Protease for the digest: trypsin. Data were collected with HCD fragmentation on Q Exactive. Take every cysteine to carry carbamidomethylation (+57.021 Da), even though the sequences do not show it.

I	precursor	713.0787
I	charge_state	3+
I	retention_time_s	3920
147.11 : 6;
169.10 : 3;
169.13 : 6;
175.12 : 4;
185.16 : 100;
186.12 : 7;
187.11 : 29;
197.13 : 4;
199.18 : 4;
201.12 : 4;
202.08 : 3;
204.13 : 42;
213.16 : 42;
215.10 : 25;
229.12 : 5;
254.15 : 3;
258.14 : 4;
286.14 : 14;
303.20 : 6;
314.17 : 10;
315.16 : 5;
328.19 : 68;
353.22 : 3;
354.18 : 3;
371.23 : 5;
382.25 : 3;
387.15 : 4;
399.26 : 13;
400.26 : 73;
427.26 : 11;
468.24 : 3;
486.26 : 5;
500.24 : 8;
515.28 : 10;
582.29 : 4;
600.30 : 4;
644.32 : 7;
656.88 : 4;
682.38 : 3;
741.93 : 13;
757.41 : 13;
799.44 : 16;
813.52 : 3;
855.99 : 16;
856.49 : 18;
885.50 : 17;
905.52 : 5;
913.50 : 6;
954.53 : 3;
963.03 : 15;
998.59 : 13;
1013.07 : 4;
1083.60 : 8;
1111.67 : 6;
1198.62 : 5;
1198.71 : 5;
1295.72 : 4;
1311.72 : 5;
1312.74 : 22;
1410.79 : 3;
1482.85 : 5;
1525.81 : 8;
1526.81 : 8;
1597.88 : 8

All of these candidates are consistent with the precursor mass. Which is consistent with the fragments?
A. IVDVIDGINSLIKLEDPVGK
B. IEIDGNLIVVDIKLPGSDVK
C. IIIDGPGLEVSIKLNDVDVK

A

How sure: very high, 99%
Identified fragments: 147.11: y1; 204.13: y2; 303.20: y3; 400.26: y4; 515.28: y5; 258.14: y5 2+; 644.32: y6; 757.41: y7; 885.50: y8; 998.59: y9; 1111.67: y10; 1198.71: y11; 1312.74: y12; 656.88: y12 2+; 1482.85: y14; 741.93: y14 2+; 1597.88: y15; 799.44: y15 2+; 855.99: y16 2+; 905.52: y17 2+; 963.03: y18 2+; 213.16: b2; 328.19: b3; 427.26: b4; 186.12: y2-H2O; 187.11: y2-NH3; 382.25: y4-H2O; 1295.72: y12-NH3; 185.16: a2; 399.26: a4; 169.13: internal PV-CO; 197.13: internal PV; 201.12: internal SL; 202.08: internal NS; 215.10: internal VD; 229.12: internal ID; 254.15: internal PVG; 286.14: internal IDG; 314.17: internal VDV; 315.16: internal INS; 353.22: internal KLE-H2O; 371.23: internal KLE; 486.26: internal KLED; 856.49: y16 2+ iso1